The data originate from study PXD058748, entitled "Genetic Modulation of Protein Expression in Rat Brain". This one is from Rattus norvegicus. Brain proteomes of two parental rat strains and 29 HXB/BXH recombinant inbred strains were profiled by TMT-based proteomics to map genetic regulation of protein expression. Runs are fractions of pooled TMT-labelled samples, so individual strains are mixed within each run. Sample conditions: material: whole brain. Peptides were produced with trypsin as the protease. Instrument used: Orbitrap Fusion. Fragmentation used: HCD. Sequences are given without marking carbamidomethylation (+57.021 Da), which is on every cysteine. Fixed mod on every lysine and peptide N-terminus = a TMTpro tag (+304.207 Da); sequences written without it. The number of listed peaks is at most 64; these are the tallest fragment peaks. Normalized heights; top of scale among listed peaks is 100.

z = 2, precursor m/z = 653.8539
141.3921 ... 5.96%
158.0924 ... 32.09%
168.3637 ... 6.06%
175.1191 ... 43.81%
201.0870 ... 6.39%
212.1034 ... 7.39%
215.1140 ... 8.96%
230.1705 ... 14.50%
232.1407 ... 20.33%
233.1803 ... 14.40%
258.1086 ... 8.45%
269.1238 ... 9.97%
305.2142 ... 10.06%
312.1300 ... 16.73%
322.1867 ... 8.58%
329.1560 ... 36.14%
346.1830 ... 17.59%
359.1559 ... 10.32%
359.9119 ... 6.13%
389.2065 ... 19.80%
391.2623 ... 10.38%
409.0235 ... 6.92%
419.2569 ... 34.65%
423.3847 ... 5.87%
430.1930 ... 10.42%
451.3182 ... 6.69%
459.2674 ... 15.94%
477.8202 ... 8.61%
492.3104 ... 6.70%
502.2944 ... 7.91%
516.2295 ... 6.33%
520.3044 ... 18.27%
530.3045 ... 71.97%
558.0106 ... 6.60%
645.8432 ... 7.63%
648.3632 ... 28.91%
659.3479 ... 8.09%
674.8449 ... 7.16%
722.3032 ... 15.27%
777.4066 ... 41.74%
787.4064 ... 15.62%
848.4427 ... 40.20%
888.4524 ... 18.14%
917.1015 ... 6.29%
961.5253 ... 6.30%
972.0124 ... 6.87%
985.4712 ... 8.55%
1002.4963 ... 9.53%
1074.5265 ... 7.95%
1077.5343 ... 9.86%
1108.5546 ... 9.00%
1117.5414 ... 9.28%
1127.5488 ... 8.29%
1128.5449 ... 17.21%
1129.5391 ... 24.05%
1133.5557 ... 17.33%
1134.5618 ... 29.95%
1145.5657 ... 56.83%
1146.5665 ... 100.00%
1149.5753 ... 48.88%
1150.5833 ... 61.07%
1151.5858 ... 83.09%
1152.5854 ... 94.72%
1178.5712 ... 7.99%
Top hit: NTQEAINGR
Chance of being right: 99%
Lower-ranked matches: none in contention
Elemental formula: C47[13C]7H92N16[15N]2O19
Error: -2.2 ppm
Explained intensity: 39%
Bond coverage: 8 of 8
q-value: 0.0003
Measured neutral mass: 1305.693 Da
Stretches of unproven order: none
Peak identities:
- y1, 175.12
- y2, 232.14
- y3, 346.18
- y4, 459.27
- y5, 530.30
- y6, 659.35
- y7, 787.41
- y8, 888.45
- b1, 419.26
- b2, 520.30
- b3, 648.36
- b4, 777.41
- b5, 848.44
- b6, 961.53
- y1-NH3, 158.09
- y2-NH3, 215.11
- y3-NH3, 329.16
- b2-H2O, 502.29
- a1, 391.26
- a2, 492.31
- internal TQE, 359.16
- internal TQEA, 430.19
- intact tag, 305.21